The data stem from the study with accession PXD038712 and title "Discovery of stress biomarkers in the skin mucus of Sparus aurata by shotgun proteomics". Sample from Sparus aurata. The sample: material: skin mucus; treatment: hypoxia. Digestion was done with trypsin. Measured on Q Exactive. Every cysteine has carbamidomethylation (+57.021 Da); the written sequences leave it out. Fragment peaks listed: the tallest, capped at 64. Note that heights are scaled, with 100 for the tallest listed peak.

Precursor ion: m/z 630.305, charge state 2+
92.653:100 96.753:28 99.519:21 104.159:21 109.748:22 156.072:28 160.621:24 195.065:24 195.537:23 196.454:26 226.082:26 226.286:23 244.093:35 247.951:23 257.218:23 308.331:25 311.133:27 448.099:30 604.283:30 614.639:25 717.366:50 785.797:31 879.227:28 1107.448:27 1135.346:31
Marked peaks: 604.283: y4 | 717.366: y5 +I | 244.093: b2 +EN | 226.082: b2-H2O
Proposed sequence: ENADIIENWR (prob. 0.90)
Modifications: none; Formula: C54H82N16O19; Theoretical neutral mass: 1258.5942 Da; Explained intensity: 19%; Bond coverage: 3 of 9; From protein: CAP-Gly domain containing linker protein 1 (CLIP1, A0A671VVG4); Neutral mass: 1258.595 Da